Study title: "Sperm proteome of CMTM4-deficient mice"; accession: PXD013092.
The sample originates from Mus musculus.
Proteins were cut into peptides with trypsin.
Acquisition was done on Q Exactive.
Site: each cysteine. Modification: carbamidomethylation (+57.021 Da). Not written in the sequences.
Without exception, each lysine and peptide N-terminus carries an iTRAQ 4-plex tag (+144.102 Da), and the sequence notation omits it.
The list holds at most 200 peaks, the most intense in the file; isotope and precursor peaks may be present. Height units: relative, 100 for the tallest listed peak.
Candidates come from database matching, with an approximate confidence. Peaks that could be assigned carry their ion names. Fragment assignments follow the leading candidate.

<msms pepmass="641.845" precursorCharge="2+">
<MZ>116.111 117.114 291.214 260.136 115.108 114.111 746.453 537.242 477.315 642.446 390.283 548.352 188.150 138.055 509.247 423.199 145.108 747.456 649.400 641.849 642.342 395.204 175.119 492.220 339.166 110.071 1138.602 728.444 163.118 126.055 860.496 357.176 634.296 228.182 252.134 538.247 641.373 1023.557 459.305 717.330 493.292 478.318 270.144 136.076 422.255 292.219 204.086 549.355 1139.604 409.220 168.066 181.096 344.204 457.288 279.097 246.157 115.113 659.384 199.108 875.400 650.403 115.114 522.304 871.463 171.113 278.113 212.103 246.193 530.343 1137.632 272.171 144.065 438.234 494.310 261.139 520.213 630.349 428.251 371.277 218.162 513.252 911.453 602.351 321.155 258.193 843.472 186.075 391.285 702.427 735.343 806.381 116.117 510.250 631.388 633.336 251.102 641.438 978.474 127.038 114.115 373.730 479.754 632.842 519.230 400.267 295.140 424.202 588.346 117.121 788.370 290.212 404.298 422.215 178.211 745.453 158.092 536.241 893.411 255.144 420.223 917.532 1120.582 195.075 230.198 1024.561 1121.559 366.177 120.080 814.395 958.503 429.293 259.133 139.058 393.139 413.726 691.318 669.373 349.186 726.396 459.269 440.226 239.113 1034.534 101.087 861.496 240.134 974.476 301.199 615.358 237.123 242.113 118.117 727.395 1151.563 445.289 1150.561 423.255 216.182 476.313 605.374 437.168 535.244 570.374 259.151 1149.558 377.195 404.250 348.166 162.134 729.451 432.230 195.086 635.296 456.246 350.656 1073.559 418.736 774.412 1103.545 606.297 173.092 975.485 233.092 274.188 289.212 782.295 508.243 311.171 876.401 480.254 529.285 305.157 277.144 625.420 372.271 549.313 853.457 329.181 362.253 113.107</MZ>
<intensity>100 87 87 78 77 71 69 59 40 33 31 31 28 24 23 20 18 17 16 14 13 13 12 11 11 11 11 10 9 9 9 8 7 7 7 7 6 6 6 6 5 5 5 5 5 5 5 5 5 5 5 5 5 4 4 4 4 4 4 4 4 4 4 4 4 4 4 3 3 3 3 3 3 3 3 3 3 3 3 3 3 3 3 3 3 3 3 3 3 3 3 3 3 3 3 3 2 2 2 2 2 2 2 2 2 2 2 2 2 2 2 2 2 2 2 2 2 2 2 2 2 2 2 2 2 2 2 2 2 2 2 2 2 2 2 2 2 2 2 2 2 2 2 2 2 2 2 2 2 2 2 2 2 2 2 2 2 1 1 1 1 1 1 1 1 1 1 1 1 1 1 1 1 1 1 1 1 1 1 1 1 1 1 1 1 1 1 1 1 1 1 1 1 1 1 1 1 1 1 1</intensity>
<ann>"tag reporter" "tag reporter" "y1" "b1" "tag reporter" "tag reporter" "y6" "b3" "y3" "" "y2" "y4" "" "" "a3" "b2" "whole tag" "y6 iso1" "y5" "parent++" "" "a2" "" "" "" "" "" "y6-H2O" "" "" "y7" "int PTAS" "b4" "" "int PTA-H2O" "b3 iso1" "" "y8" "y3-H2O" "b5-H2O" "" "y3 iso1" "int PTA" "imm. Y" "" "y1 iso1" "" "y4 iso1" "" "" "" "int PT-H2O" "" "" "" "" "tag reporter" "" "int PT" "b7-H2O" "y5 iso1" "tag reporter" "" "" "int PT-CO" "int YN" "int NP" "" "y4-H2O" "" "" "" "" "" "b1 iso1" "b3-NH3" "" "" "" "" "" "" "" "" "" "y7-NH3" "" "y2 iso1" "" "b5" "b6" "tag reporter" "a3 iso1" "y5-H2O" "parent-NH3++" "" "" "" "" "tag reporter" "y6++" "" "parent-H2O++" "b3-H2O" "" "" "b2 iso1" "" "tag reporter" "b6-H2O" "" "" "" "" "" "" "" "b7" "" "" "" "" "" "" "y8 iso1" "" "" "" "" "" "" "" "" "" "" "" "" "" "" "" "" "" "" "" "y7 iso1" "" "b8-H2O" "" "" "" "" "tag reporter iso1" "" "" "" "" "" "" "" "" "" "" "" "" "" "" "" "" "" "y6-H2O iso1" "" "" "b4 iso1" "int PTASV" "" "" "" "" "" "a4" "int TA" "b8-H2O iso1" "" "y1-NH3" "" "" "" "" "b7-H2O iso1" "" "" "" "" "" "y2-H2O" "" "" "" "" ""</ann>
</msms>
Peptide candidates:
1. DYNPTASVK	99%
Mods: only the fixed ones
Molecular formula: C51[13C]6H91N13[15N]2O18
Calculated mass: 1281.6809 Da
Intensity explained: 70%
Backbone bonds with an ion: 8 of 8
Protein match: Hexokinase-1 (Hk1, P17710)
Position in protein: 110-118
Observed mass: 1281.675 Da
Residues the ladder does not order: none